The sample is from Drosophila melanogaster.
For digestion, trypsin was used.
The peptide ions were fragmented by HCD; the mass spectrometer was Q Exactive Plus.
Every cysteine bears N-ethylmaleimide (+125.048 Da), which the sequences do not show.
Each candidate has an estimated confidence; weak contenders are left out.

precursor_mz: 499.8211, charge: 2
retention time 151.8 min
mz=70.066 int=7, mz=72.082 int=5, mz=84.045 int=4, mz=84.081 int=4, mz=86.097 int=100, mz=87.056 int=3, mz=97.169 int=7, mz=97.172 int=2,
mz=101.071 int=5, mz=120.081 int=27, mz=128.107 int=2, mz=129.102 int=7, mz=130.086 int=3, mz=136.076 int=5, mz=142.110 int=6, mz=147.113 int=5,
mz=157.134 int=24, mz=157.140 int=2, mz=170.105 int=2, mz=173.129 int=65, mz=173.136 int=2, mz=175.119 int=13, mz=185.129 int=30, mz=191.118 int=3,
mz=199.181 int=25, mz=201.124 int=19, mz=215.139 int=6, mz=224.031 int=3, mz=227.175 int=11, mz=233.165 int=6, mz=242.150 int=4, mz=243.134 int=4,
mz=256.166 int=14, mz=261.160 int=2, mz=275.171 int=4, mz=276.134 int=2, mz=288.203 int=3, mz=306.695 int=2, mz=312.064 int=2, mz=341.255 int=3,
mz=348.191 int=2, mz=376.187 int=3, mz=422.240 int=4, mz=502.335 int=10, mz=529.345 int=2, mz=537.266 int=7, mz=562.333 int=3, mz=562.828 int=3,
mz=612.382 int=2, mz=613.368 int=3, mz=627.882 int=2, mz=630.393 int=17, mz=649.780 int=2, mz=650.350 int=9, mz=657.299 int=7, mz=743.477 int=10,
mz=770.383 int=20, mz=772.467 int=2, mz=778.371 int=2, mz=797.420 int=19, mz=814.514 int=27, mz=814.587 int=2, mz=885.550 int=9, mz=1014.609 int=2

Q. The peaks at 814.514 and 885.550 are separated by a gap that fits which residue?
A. Observed 71.036, residue mass 71.037, matched to alanine (A).

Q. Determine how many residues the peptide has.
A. 9 amino acid residues.

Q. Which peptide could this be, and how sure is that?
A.
- LAALQTLLR: very high, 99%

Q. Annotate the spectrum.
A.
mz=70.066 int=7 ?, mz=72.082 int=5 ?, mz=84.045 int=4 Q-NH3 immonium, mz=84.081 int=4 ?, mz=86.097 int=100 L/I immonium, mz=87.056 int=3 ?, mz=97.169 int=7 ?, mz=97.172 int=2 ?,
mz=101.071 int=5 Q immonium, mz=120.081 int=27 ?, mz=128.107 int=2 ?, mz=129.102 int=7 ?, mz=130.086 int=3 ?, mz=136.076 int=5 ?, mz=142.110 int=6 ?, mz=147.113 int=5 ?,
mz=157.134 int=24 a2, mz=157.140 int=2 ?, mz=170.105 int=2 ?, mz=173.129 int=65 ?, mz=173.136 int=2 ?, mz=175.119 int=13 y1, mz=185.129 int=30 b2, mz=191.118 int=3 ?,
mz=199.181 int=25 internal LL-CO, mz=201.124 int=19 ?, mz=215.139 int=6 internal TL, mz=224.031 int=3 ?, mz=227.175 int=11 internal LL, mz=233.165 int=6 ?, mz=242.150 int=4 internal LQ, mz=243.134 int=4 ?,
mz=256.166 int=14 b3, mz=261.160 int=2 ?, mz=275.171 int=4 ?, mz=276.134 int=2 ?, mz=288.203 int=3 y2, mz=306.695 int=2 y5-H2O^2, mz=312.064 int=2 ?, mz=341.255 int=3 ?,
mz=348.191 int=2 ?, mz=376.187 int=3 ?, mz=422.240 int=4 ?, mz=502.335 int=10 y4, mz=529.345 int=2 ?, mz=537.266 int=7 ?, mz=562.333 int=3 ?, mz=562.828 int=3 ?,
mz=612.382 int=2 y5-H2O, mz=613.368 int=3 y5-NH3, mz=627.882 int=2 ?, mz=630.393 int=17 y5, mz=649.780 int=2 ?, mz=650.350 int=9 ?, mz=657.299 int=7 ?, mz=743.477 int=10 y6,
mz=770.383 int=20 ?, mz=772.467 int=2 ?, mz=778.371 int=2 ?, mz=797.420 int=19 ?, mz=814.514 int=27 y7, mz=814.587 int=2 ?, mz=885.550 int=9 y8, mz=1014.609 int=2 ?
Probable co-eluting peptide: SLFLDFQK (2+), giving 147.113 is y1 | 201.124 is b2 | 275.171 is y2 | 348.191 is b3 | 422.240 is y3 | 537.266 is y4 | 650.350 is y5 | 797.420 is y6